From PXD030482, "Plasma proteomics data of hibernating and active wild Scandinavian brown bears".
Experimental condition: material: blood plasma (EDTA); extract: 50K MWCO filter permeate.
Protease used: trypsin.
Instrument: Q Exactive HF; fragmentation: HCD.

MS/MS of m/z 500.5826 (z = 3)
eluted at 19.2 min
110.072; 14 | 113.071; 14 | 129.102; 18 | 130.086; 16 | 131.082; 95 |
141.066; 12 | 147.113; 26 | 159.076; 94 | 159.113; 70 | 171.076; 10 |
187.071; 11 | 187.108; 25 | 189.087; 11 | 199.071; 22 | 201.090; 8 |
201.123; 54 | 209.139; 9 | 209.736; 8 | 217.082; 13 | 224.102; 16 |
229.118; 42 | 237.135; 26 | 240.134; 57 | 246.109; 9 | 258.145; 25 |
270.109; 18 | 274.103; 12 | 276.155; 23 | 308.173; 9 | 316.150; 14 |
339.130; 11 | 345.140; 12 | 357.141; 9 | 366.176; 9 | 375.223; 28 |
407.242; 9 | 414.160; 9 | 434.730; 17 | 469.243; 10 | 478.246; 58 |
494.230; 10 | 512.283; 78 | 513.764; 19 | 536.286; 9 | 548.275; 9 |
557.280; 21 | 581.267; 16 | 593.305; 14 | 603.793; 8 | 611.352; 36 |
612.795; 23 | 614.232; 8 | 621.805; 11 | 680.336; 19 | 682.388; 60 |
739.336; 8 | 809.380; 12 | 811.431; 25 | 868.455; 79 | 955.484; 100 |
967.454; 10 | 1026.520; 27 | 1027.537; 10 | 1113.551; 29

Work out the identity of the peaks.
110.072 → imm H
129.102 → y1-H2O
130.086 → y1-NH3
131.082 → a2
141.066 → b2-H2O
147.113 → y1
159.076 → b2
159.113 → int. SV-CO
187.071 → int. GE
187.108 → int. SV
189.087 → int. ES-CO
199.071 → int. ES-H2O
201.123 → int. VE-CO
209.139 → int. VH-CO
217.082 → int. ES
229.118 → int. VE
237.135 → int. VH
240.134 → b3-H2O
246.109 → int. SAS
258.145 → b3
274.103 → int. SGE
276.155 → y2
308.173 → int. AVH
316.150 → int. SVE
345.140 → int. ASGE
366.176 → int. HVE
375.223 → y3
407.242 → int. AVHV
434.730 → y8²⁺
469.243 → y9-H2O²⁺
478.246 → y9²⁺
512.283 → y4
513.764 → y10²⁺
548.275 → y11-H2O²⁺
557.280 → y11²⁺
603.793 → b13-H2O²⁺
611.352 → y5
612.795 → b13²⁺
621.805 → y12²⁺
682.388 → y6
811.431 → y7
868.455 → y8
955.484 → y9
1026.520 → y10
1113.551 → y11

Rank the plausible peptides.
ASVESASGEAVHVEK
Confidence in the match: 0.99
Other contenders: none in contention